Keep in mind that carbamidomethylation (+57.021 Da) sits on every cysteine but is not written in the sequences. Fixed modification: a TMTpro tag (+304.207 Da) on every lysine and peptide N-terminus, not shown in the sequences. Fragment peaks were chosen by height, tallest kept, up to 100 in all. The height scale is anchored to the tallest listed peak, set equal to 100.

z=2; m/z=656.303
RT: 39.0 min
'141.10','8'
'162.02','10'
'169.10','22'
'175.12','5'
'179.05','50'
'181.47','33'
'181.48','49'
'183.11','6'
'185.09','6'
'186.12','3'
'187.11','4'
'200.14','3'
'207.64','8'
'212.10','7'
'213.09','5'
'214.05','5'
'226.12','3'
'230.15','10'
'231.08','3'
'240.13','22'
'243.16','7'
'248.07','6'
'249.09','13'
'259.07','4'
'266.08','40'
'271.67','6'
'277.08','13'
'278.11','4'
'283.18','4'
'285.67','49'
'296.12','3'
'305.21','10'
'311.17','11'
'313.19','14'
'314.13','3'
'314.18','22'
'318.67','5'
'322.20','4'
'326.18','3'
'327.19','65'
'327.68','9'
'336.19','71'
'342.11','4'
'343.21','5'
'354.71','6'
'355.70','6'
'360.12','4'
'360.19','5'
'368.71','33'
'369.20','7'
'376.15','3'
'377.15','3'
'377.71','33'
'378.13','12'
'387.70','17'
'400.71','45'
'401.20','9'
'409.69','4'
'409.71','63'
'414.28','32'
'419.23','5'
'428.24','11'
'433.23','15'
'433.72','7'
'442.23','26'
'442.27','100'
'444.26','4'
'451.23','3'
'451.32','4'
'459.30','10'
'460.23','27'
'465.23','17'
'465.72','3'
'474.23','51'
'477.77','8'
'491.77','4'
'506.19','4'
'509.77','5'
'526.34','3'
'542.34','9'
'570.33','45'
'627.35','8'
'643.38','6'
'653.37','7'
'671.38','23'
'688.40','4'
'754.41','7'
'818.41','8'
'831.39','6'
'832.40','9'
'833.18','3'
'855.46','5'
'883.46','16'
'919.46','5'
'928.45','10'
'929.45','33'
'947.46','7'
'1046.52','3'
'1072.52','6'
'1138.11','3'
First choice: HQTM[+15.9949]EVSC (99%)
Molecular formula: C46[13C]7H87N13[15N]2O19S2; Theoretical neutral mass: 1310.5920 Da; Share of listed intensity explained: 43%; Bonds covered: 7 of 7
Peaks accounted for: y1 at 179.05, y2-H2O at 248.07, y2 at 266.08, tag ion at 305.21, internal-TM[+15.9949]E-H2O at 360.12, internal-M[+15.9949]EV at 376.15, internal-QTM[+15.9949] at 377.15, internal-TM[+15.9949]E at 378.13, b4-H2O^2 at 400.71, b4-NH3^2 at 401.20, b4^2 at 409.71, a1 at 414.28, b1 at 442.27, b5-H2O^2 at 465.23, b5-NH3^2 at 465.72, b5^2 at 474.23, internal-QTM[+15.9949]E at 506.19, a2 at 542.34, b2 at 570.33, a3 at 643.38, b3-H2O at 653.37, b3 at 671.38, b4-CH4SO at 754.41, b4 at 818.41, b5-CH4SO at 883.46, a5 at 919.46, b5-H2O at 929.45, b5 at 947.46, b6 at 1046.52

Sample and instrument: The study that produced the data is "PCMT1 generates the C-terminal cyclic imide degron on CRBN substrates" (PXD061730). Species in the dataset: Homo sapiens and Mus musculus. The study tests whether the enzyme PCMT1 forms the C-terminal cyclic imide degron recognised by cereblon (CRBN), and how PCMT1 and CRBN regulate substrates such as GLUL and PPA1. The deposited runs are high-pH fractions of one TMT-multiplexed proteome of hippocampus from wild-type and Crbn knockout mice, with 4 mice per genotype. The enzyme used for digestion was trypsin. Precursors were fragmented using HCD; instrument: Orbitrap Eclipse.